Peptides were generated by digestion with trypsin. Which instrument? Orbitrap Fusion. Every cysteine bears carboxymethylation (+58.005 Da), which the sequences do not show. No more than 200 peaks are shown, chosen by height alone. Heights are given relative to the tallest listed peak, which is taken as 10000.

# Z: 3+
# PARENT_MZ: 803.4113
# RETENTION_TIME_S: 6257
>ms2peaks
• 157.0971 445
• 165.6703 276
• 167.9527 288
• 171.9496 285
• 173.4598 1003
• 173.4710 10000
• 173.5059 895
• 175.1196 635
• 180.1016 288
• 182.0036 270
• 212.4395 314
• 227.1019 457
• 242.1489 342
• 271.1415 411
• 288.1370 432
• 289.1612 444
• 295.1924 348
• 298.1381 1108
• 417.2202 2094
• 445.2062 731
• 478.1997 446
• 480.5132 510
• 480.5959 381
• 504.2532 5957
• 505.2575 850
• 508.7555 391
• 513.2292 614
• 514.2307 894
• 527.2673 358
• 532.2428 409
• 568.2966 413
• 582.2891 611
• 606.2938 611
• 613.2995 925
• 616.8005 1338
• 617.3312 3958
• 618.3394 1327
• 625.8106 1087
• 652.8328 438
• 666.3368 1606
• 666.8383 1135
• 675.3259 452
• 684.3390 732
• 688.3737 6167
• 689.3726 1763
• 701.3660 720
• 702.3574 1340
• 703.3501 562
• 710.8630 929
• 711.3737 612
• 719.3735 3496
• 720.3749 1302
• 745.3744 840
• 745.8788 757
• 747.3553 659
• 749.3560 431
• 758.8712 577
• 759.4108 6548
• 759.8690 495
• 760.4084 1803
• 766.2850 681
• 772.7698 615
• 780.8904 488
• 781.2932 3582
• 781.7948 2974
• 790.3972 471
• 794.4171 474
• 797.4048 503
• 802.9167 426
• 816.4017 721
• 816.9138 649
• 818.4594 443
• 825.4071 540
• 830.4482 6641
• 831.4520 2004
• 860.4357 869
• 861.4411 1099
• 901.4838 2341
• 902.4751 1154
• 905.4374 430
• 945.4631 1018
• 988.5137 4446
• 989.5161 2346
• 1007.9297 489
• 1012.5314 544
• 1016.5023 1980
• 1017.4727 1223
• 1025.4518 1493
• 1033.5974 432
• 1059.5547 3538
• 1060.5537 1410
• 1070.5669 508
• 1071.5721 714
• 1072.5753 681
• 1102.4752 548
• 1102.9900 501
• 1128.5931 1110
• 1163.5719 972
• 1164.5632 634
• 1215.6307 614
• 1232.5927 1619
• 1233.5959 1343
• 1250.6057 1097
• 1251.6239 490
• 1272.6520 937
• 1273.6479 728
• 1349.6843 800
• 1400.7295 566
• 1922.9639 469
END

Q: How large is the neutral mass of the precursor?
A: By the relation M = (m/z − 1.00728) × 3, M is 2407.212 Da.

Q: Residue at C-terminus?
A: Arginine, i.e. R.

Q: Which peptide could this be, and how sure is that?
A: KNFESLPEAFSVASAAAALSQNR
How sure: 0.99
Next best: -

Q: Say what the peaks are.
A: y1+ 175.12, y2+ 289.16, y3+ 417.22, y4+ 504.25, y5+ 617.33, y6+ 688.37, y7+ 759.41, y8+ 830.45, y9+ 901.48, y10+ 988.51, y11+ 1059.55, b5+ 606.29, b6+ 719.37, b8+ 945.46, b9+ 1016.50, b9++ 508.76, b10+ 1163.57, b10++ 582.29, b11+ 1250.61, b11++ 625.81, b12+ 1349.68, b13++ 710.86, b16++ 825.41, b6-H2O+ 701.37, b11-H2O+ 1232.59, b11-H2O++ 616.80, b12-H2O++ 666.34, b14-H2O++ 745.37, b15-H2O++ 780.89, b16-H2O++ 816.40, prec-H2O+++ 797.40, PE internal 227.10, PEA internal 298.14, PEAF internal 445.21, PEAFS internal 532.24, y4+ isotope 505.26, y5+ isotope 618.34, b12-H2O++ isotope 666.84, y6+ isotope 689.37, b6+ isotope 720.37, b14-H2O++ isotope 745.88, y7+ isotope 760.41, y8+ isotope 831.45, y10+ isotope 989.52, y11+ isotope 1060.55, b11-H2O+ isotope 1233.60

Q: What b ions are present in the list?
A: b5, b6, b8, b9, b10, b11, b12, b13 and b16.

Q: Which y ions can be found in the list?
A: y1, y2, y3, y4, y5, y6, y7, y8, y9, y10 and y11.